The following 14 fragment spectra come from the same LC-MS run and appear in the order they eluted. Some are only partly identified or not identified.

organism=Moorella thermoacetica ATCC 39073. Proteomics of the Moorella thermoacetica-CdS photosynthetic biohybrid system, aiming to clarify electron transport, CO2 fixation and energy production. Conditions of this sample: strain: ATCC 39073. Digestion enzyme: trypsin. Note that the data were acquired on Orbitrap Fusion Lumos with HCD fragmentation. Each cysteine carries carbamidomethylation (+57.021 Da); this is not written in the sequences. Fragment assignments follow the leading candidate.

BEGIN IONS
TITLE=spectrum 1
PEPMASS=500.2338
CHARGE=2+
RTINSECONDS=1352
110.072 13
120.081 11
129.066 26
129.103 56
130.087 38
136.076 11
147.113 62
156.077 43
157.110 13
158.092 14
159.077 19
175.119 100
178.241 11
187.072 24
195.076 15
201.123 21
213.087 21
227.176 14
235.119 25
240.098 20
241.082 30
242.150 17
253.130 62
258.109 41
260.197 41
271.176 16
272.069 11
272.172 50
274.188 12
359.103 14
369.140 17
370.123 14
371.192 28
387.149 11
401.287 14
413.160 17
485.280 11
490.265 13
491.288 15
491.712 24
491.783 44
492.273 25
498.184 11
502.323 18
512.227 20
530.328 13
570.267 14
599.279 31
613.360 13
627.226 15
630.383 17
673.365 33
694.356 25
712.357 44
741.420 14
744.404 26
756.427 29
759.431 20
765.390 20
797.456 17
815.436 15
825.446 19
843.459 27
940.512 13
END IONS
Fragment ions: 175.12 = y(1); 694.36 = y(6); 765.39 = y(7); 158.09 = y(1)-NH3; 157.11 = y(1)-H2O; 490.27 = y(4); 274.19 = y(2); 120.08 = immonium F
Peptide candidates:
- M(ox)SAGFSEVR | 0.90
Modifications: oxidation on M1
Molecular formula: C41H66N12O15S
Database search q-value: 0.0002
Protein: Uncharacterized protein (Moth_0356, Q2RLJ9)
Position in protein: 37-45
Observed mass: 998.453 Da
Probably co-isolated: RSPEELIR, 2+, precursor 500.28. Ions: 401.29 = y(3); 530.33 = y(4); 599.28 = b(5); 756.43 = y(6); 825.45 = b(7); 843.46 = y(7)

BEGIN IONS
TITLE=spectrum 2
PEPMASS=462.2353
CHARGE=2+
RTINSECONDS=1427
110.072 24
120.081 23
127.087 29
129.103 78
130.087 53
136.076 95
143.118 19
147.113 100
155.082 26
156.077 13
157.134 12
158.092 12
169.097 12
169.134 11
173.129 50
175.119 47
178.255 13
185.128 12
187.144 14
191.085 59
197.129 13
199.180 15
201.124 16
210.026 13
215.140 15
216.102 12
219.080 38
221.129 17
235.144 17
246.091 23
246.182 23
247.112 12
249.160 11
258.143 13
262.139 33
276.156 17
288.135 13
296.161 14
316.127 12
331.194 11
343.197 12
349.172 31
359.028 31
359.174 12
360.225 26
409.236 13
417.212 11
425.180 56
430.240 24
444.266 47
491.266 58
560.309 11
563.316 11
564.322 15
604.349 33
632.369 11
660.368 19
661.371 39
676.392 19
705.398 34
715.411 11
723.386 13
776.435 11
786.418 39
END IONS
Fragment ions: 147.11 = y(1); 129.10 = y(1)-H2O; 191.09 = a(2); 491.27 = y(4); 130.09 = y(1)-NH3; 219.08 = b(2); 705.40 = y(6); 604.35 = y(5); 360.23 = y(3); 155.08 = b(2)-CH4SO; 430.24 = parent-CH4SO 2+; 246.18 = y(2); 343.20 = y(3)-NH3; 359.17 = int(IMN); 776.44 = y(7)
Peptide candidates:
- M(ox)ATIMNVK | 0.90
Modifications: oxidation on M1
Molecular formula: C38H70N10O12S2
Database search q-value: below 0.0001
Observed mass: 922.456 Da

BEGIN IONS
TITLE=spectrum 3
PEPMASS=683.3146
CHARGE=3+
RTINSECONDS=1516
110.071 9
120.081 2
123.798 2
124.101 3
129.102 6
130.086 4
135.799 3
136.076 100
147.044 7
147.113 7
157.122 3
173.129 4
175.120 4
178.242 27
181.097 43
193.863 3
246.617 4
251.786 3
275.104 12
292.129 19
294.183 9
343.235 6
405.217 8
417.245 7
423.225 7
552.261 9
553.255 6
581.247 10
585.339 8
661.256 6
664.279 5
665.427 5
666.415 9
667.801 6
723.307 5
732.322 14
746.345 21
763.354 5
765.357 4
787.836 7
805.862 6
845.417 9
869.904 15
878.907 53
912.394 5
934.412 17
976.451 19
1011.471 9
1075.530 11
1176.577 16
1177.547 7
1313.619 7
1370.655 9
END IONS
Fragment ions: 136.08 = immonium Y; 878.91 = y(17) 2+; 746.35 = y(6); 976.45 = y(8); 292.13 = b(2); 934.41 = y(18)-NH3 2+; 1176.58 = y(10); 869.90 = y(17)-H2O 2+; 275.10 = b(2)-NH3; 1075.53 = y(9); 294.18 = y(2); 552.26 = y(4); 110.07 = immonium H; 845.42 = y(7); 1370.66 = y(12); 405.22 = y(3)-H2O; 147.11 = y(1); 1313.62 = y(11); 423.23 = y(3); 129.10 = y(1)-H2O; 661.26 = b(7)-NH3; 130.09 = y(1)-NH3; 120.08 = immonium F
Peptide candidates:
- YQGGSNAGHTVMVGHEEFK | 0.99
Modifications: none
Molecular formula: C88H130N26O29S
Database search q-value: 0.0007
Observed mass: 2046.922 Da

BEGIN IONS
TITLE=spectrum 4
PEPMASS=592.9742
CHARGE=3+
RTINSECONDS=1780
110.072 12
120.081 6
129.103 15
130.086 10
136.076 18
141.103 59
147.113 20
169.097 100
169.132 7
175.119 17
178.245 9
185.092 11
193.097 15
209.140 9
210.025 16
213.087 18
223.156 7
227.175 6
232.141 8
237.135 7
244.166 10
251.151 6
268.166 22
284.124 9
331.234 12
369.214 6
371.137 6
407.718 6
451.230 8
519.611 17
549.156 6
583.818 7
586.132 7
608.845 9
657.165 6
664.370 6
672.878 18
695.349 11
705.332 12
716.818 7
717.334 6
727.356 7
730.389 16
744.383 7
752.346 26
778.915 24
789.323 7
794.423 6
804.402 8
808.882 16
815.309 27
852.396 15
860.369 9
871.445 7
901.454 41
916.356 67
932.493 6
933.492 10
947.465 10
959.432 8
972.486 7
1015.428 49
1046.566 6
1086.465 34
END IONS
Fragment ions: 778.92 = y(13) 2+; 136.08 = immonium Y; 672.88 = y(11) 2+; 519.61 = y(13) 3+; 175.12 = y(1); 730.39 = y(12) 2+; 193.10 = a(2); 608.85 = y(10) 2+; 120.08 = immonium F
Peptide candidates:
- GYPDQTFKPDRPISR | 0.90
Modifications: none
Molecular formula: C79H121N23O24
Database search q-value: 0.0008
Observed mass: 1775.901 Da

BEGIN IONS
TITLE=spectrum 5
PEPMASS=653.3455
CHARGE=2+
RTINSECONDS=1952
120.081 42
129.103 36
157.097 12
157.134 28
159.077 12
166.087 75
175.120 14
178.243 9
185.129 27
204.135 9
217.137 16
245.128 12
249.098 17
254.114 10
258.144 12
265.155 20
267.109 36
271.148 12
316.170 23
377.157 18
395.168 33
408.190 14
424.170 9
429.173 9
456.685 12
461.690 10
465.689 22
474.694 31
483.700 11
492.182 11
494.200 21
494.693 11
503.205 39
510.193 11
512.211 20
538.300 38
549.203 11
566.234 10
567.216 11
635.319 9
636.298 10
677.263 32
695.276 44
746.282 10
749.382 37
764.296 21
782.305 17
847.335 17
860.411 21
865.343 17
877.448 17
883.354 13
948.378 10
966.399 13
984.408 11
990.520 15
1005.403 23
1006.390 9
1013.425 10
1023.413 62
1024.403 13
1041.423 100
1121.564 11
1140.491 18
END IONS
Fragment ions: 749.38 = y(8); 129.10 = y(1)-H2O; 157.13 = a(2); 185.13 = b(2); 316.17 = b(3); 860.41 = y(9)-NH3; 990.52 = y(10); 1121.56 = y(11); 204.14 = y(2)
Peptide candidates:
- AIMLQGTSSNVGK | 0.90
Modifications: none
Molecular formula: C54H96N16O19S
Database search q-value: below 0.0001
Observed mass: 1304.676 Da
Probably co-isolated: EHQDGQSTTGVF, 2+, precursor 653.29. Ions: 166.09 = y(1); 265.16 = y(2); 267.11 = b(2); 395.17 = b(3); 510.19 = b(4); 567.22 = b(5); 695.28 = b(6); 782.31 = b(7); 883.35 = b(8); 984.41 = b(9); 1041.42 = b(10); 1140.49 = b(11)

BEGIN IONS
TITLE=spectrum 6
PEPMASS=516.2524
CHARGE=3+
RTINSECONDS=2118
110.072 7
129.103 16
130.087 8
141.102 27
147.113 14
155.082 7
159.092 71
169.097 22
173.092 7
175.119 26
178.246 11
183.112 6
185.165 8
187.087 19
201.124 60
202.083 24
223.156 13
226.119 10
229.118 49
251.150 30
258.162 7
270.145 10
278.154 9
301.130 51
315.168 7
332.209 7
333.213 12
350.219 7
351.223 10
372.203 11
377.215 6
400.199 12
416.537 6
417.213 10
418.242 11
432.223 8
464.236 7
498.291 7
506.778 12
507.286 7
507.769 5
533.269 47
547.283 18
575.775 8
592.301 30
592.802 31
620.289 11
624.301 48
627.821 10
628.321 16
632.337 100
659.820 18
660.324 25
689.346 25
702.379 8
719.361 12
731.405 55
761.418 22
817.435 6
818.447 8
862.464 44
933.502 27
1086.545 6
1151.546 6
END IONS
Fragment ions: 159.09 = immonium W; 201.12 = a(2); 229.12 = b(2); 624.30 = y(10) 2+; 592.80 = y(10)-CH4SO 2+ iso1; 592.30 = y(10)-CH4SO 2+; 660.32 = y(11) 2+ iso1; 689.35 = y(5); 659.82 = y(11) 2+; 129.10 = y(1)-H2O; 628.32 = y(11)-CH4SO 2+ iso1; 147.11 = y(1); 627.82 = y(11)-CH4SO 2+; 226.12 = int(APG); 278.15 = y(2); 130.09 = y(1)-NH3; 575.78 = y(9) 2+; 464.24 = y(3); 1086.55 = y(9)-CH4SO; 817.44 = y(6); 416.54 = y(10) 3+
Peptide candidates:
- VEAPGM(ox)EKPQWMK | 0.99
Modifications: oxidation on M6
Molecular formula: C68H107N17O20S2
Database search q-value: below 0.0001
Protein: SLH domain-containing protein (Moth_2088, Q2RGQ8)
Position in protein: 284-296
Observed mass: 1545.735 Da

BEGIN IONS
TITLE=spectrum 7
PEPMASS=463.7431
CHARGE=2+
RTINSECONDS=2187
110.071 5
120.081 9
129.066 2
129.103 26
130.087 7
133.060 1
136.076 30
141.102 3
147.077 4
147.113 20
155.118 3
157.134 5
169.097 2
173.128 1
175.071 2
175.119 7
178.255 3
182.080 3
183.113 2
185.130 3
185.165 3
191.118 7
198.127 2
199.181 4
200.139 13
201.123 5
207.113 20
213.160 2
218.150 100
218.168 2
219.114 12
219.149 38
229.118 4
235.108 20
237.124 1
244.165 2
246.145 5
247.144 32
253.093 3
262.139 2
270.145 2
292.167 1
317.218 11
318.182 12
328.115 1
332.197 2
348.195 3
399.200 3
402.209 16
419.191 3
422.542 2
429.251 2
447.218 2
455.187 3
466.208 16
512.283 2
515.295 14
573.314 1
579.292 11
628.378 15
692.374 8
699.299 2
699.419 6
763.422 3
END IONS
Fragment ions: 136.08 = immonium Y; 207.11 = a(2); 235.11 = b(2); 402.21 = y(4)-CH4SO; 466.21 = y(4); 628.38 = y(6)-CH4SO; 515.30 = y(5)-CH4SO; 579.29 = y(5); 692.37 = y(6); 175.12 = y(1); 699.42 = y(7)-CH4SO; 348.20 = b(3)
Peptide candidates:
- YALLGSM(ox)R | 0.99
Modifications: oxidation on M7
Molecular formula: C40H67N11O12S
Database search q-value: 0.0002
Observed mass: 925.472 Da

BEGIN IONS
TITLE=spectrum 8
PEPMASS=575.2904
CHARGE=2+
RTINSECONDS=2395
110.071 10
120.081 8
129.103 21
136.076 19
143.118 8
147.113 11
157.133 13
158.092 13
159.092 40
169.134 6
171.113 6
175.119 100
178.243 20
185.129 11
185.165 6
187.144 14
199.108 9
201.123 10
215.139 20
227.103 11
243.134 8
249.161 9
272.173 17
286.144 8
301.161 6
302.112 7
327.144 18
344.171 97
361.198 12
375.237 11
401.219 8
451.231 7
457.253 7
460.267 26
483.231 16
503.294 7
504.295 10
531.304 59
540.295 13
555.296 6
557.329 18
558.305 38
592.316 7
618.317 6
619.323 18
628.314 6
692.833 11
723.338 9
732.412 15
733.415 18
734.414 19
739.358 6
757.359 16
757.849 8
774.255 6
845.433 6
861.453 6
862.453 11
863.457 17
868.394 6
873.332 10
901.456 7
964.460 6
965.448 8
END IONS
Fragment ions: 175.12 = y(1); 483.23 = y(8) 2+; 157.13 = a(2); 158.09 = y(1)-NH3; 185.13 = b(2); 120.08 = immonium F; 965.45 = y(8); 451.23 = y(8)-CH4SO 2+; 901.46 = y(8)-CH4SO; 592.32 = y(5); 739.36 = y(6); 868.39 = y(7)
Peptide candidates:
- ALPEM(ox)AAQFR | 0.99
Modifications: oxidation on M5
Molecular formula: C50H80N14O15S
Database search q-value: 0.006
Observed mass: 1148.566 Da

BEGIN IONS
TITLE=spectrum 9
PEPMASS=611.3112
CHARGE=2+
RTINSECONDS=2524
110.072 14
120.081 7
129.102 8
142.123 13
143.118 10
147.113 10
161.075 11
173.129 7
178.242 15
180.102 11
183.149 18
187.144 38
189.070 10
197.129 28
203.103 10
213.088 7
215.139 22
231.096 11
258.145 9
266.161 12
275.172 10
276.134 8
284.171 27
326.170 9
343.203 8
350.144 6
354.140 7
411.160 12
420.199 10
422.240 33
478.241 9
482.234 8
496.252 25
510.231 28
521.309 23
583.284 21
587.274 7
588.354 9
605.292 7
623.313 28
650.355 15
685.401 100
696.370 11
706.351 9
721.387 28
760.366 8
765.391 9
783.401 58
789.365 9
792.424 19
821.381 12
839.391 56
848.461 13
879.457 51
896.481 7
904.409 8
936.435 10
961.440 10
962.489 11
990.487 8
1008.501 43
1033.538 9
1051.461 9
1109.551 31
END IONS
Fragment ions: 685.40 = y(7); 848.46 = y(8); 161.08 = a(2); 962.49 = y(9); 189.07 = b(2); 588.35 = y(6); 1033.54 = y(10); 343.20 = y(7) 2+
Peptide candidates:
- GMANYPAAAISR | 0.90
Modifications: none
Molecular formula: C52H84N16O16S
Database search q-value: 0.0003
Observed mass: 1220.608 Da
Probably co-isolated: SEHGVITDPISLSPDHK, 3+, precursor 611.31. Ions: 147.11 = y(1); 284.17 = y(2); 354.14 = b(3); 411.16 = b(4); 496.25 = y(4); 510.23 = b(5); 583.28 = y(5); 623.31 = b(6); 696.37 = y(6); 783.40 = y(7); 839.39 = b(8); 896.48 = y(8)

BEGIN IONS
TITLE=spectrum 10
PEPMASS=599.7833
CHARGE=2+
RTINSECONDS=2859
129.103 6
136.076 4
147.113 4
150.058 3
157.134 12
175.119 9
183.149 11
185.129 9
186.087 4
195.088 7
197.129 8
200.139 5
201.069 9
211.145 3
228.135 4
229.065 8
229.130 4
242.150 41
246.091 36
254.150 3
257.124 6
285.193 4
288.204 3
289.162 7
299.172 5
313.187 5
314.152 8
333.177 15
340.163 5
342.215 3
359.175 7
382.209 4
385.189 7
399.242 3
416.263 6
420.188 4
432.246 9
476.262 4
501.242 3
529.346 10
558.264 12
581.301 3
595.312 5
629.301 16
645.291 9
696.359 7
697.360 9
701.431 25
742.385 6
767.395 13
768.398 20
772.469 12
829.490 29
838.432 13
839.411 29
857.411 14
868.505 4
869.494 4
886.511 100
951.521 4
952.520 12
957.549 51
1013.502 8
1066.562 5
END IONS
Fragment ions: 558.26 = y(5)-CH4SO; 195.09 = b(2); 289.16 = b(6) 2+; 476.26 = b(5); 420.19 = b(8) 2+; 150.06 = y(1)
Peptide candidates:
- GHPALTM(ox)DPIM | 0.90
Modifications: oxidation on M7
Molecular formula: C51H83N13O16S2
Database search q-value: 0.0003
Observed mass: 1197.552 Da
Probably co-isolated: GALAGGATAIQLR, 2+, precursor 599.85. Ions: 175.12 = y(1); 242.15 = b(3); 288.20 = y(2); 313.19 = b(4); 416.26 = y(3); 529.35 = y(4); 701.43 = y(6); 772.47 = y(7); 829.49 = y(8); 886.51 = y(9); 957.55 = y(10)

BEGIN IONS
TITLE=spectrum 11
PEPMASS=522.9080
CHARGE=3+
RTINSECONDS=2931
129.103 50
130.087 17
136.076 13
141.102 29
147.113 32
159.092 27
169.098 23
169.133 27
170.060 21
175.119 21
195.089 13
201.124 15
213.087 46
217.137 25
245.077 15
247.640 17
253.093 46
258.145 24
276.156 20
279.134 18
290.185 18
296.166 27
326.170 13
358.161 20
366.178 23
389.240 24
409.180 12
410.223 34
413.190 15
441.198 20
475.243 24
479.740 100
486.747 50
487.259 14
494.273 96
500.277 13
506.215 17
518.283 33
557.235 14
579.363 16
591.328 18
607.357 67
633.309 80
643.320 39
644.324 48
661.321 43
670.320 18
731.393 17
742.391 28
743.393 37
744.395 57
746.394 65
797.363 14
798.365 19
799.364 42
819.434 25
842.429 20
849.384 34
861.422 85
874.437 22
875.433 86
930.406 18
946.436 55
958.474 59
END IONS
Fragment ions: 946.44 = y(7); 661.32 = y(4); 849.38 = y(6); 159.09 = immonium W; 475.24 = y(3); 175.12 = y(1); 506.22 = b(5)-H2O; 195.09 = b(2)
Peptide candidates:
- GHNSQPPGMWWNR | 0.90
Modifications: none
Molecular formula: C69H95N23O18S
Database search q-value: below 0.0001
Observed mass: 1565.702 Da
Probably co-isolated: LKHDIPDLDELEK, 3+, precursor 522.28. Ions: 147.11 = y(1); 276.16 = y(2); 389.24 = y(3); 494.27 = b(4); 518.28 = y(4); 607.36 = b(5); 633.31 = y(5); 746.39 = y(6); 819.43 = b(7); 861.42 = y(7); 958.47 = y(8)

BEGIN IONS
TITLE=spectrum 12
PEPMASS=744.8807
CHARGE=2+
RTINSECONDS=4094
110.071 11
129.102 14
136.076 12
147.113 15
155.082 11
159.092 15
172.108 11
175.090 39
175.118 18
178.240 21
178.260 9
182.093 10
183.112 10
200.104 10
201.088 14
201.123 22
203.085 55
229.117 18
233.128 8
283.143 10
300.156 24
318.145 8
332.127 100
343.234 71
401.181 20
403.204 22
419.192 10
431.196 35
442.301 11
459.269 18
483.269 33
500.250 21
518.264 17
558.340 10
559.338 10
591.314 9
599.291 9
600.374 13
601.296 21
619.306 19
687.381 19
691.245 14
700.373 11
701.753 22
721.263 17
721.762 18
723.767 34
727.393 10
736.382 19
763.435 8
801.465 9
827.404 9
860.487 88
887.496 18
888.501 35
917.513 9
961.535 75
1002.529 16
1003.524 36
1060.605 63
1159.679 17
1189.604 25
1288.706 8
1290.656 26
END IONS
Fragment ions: 687.38 = y(6); 887.50 = y(8); 459.27 = y(4); 175.12 = y(1); 1002.53 = y(9); 159.09 = immonium W; 172.11 = a(2); 558.34 = y(5); 200.10 = b(2); 182.09 = b(2)-H2O; 283.14 = b(3)-H2O
Peptide candidates:
- QATWDSLEVGQVR | 0.90
Modifications: none
Molecular formula: C64H101N19O22
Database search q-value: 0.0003
Protein: 4-hydroxy-3-methylbut-2-enyl diphosphate reductase (ispH, A0A1J5NY86)
Position in protein: 529-541
Observed mass: 1487.747 Da

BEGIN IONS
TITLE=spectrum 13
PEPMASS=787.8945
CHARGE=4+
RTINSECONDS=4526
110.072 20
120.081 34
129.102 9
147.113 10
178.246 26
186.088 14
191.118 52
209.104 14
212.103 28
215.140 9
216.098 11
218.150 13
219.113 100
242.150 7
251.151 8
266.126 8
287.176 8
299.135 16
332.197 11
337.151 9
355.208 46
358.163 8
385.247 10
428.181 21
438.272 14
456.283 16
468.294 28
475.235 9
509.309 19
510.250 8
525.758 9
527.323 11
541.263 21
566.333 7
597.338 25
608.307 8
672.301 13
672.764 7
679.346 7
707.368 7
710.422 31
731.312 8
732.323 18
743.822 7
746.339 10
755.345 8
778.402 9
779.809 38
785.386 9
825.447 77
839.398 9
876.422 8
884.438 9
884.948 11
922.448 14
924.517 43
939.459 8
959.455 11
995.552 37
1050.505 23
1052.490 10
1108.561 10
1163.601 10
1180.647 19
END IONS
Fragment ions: 219.11 = b(2); 825.45 = y(7); 191.12 = a(2); 355.21 = y(3); 924.52 = y(8); 995.55 = y(9); 120.08 = immonium F; 710.42 = y(6); 212.10 = int(PN); 468.29 = y(4); 597.34 = y(5); 428.18 = int(PNSE); 541.26 = int(PNSEI); 110.07 = immonium H; 299.14 = int(PNS); 209.10 = int(HA); 186.09 = int(QG); 672.30 = int(PNSEIM); 218.15 = y(2); 216.10 = int(GGT); 332.20 = b(3); 147.11 = y(1); 1163.60 = y(11)-NH3; 129.10 = y(1)-H2O; 884.44 = y(17) 2+; 510.25 = int(MIHQ); 939.46 = y(18)-H2O 2+; 251.15 = int(IH); 266.13 = int(HQ); 358.16 = int(DIE)
Peptide candidates:
- FALPNSEIMIHQPM(ox)GGTQGQAVDIEIHAK | 0.80
- FALPNSEIM(ox)IHQPMGGTQGQAVDIEIHAK | 0.10
The doubt is over which residue is modified.
Observed mass: 3147.549 Da

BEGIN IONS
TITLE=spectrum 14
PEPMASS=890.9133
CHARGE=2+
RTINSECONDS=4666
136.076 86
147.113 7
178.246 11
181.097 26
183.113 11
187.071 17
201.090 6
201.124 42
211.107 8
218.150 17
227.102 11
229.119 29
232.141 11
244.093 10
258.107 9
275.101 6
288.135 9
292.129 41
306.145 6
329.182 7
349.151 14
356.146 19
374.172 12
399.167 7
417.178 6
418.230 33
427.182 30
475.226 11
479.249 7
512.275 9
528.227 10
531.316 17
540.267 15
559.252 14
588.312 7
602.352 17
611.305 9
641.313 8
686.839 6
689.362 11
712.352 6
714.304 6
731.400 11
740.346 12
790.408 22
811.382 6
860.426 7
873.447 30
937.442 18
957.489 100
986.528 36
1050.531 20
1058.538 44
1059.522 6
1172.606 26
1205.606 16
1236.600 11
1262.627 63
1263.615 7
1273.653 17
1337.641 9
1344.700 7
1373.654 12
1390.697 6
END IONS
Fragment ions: 986.53 = y(9)-CH4SO; 873.45 = y(8)-CH4SO; 1172.61 = y(10)-CH4SO; 790.41 = y(7); 1050.53 = y(9); 937.44 = y(8); 187.07 = b(2); 1273.65 = y(11)-CH4SO; 232.14 = y(2); 689.36 = y(6); 1236.60 = y(10); 475.23 = y(4); 244.09 = b(3); 1337.64 = y(11); 588.31 = y(5); 1344.70 = y(12)-CH4SO; 1390.70 = y(12)-H2O
Peptide candidates:
- GEGEATWLM(ox)TTINEGR | 0.90
Modifications: oxidation on M9
Molecular formula: C74H117N21O28S
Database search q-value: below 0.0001
Protein: Carbon monoxide dehydrogenase/acetyl-CoA synthase subunit beta (P27989)
Position in protein: 179-194
Observed mass: 1779.812 Da
Probably co-isolated: EVYQGFTPEEAIAEAK, 2+, precursor 891.43. Ions: 147.11 = y(1); 218.15 = y(2); 229.12 = b(2); 418.23 = y(4); 531.32 = y(5); 602.35 = y(6); 957.49 = y(9); 1058.54 = y(10); 1205.61 = y(11); 1262.63 = y(12)